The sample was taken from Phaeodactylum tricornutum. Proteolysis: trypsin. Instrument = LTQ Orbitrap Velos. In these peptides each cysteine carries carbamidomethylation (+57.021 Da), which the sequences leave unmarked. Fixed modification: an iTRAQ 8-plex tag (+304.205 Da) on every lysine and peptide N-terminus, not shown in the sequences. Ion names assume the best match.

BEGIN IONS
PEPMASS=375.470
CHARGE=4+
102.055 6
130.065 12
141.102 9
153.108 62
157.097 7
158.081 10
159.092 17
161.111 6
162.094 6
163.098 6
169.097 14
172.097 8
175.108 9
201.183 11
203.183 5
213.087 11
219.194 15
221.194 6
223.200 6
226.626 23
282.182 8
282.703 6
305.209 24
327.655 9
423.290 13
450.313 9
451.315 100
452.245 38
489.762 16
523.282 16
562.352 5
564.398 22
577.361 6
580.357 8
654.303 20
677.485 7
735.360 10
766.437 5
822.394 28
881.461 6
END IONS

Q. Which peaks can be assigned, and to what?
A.
451.315 → y1+ +K
564.398 → y2+ +I
282.703 → y2++
677.485 → y3+ +L
423.290 → y5++ +PA
452.245 → b1+ +M[Oxidation]
654.303 → b3+ +SD
822.394 → b5+ +PA
282.182 → internal-PAL
305.209 → cleaved tag

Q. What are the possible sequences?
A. M[Oxidation]SDPALIK
Match probability: 0.90

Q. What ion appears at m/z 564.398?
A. m/z 564.398: y2+, the last 2 residues (IK), charge 1+.

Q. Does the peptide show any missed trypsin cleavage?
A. None were missed.